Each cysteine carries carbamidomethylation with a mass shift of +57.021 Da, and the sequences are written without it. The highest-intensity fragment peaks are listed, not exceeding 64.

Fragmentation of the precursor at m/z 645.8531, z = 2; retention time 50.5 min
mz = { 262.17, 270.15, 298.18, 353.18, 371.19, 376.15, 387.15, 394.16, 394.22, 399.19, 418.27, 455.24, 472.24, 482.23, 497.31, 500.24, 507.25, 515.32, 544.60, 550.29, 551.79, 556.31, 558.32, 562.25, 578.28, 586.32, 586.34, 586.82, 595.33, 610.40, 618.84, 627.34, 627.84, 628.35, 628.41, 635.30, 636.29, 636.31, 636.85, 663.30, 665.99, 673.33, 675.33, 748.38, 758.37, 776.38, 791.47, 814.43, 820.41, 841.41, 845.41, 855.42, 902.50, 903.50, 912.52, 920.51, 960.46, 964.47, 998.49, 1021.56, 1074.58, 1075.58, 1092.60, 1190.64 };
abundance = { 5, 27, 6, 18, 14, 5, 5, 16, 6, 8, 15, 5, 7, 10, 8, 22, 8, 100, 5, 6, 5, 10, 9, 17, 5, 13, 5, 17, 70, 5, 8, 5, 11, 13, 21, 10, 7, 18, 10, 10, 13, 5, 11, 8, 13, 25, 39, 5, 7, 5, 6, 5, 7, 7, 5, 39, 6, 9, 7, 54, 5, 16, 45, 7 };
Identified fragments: 418.27 [y4] | 515.32 [y5 +P] | 628.41 [y6 +L] | 791.47 [y7 +Y] | 920.51 [y8 +E] | 1021.56 [y9 +T] | 1092.60 [y10 +A] | 595.33 [y11(2+) +P] | 270.15 [b3 +TPA] | 371.19 [b4 +T] | 500.24 [b5 +E] | 663.30 [b6 +Y] | 776.38 [b7 +L] | 960.46 [b9 +PS] | 497.31 [y5-18] | 610.40 [y6-18] | 902.50 [y8-18] | 1074.58 [y10-18] | 1075.58 [y10-17] | 586.32 [y11-18(2+)] | 353.18 [b4-18] | 758.37 [b7-18] | 855.42 [b8-18] | 472.24 [a5] | 635.30 [a6] | 636.85 [parent-18(2+)] | 298.18 [int LPS] | 376.15 [int TEY-18] | 394.16 [int TEY] | 399.19 [int PATE] | 507.25 [int TEYL] | 675.33 [int PATEYL] | 586.82 [y11-18(2+) iso1] | 903.50 [y8-18 iso1]
Leading candidate: TPATEYLPSLAK (0.99)
Theoretical neutral mass: 1289.6867 Da | Intensity explained: 75% | Cleavages seen: 9 of 11 | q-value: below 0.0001 | Source protein: Ribosome assembly factor mrt4 (EDS130_LOCUS43265, A0A815U0Z9) | Neutral mass: 1289.692 Da | Order not shown by the fragments: L10-K12

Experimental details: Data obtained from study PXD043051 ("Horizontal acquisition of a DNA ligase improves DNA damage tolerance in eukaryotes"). Sample source (organism): Adineta vaga. Conditions of this sample: material: whole animal soluble protein extract. The protein sample was treated with trypsin for digestion. Run on timsTOF Pro.